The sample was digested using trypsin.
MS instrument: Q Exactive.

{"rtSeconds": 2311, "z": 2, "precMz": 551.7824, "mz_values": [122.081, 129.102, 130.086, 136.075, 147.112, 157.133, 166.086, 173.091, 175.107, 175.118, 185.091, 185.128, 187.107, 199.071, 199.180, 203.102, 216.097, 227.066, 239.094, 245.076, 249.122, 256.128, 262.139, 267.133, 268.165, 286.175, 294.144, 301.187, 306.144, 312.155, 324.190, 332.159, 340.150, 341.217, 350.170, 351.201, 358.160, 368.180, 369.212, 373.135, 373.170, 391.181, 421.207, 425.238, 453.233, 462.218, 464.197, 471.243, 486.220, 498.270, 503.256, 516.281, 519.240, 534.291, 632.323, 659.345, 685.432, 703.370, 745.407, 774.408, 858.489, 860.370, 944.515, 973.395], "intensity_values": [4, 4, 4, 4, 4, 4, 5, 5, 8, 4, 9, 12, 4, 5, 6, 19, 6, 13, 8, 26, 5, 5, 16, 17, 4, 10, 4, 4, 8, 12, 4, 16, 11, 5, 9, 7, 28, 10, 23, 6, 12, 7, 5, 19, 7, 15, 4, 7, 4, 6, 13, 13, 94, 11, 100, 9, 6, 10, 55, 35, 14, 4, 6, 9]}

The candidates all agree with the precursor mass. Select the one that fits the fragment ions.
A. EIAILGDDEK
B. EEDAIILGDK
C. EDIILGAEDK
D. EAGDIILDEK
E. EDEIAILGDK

C fits best. A count of matched b and y ions gives 2 for A, 2 for B, 11 for C, 4 for D and 4 for E.

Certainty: 99%
Matched peaks: y1 147.112 | y2 262.139 | y3 391.181 | y4 462.218 | y5 519.240 | y6 632.323 | y7 745.407 | y8 858.489 | b2 245.076 | b3 358.160 | b4 471.243 | y1-H2O 129.102 | y1-NH3 130.086 | y3-H2O 373.170 | b2-H2O 227.066 | b3-H2O 340.150 | b4-H2O 453.233 | int. GAED 373.135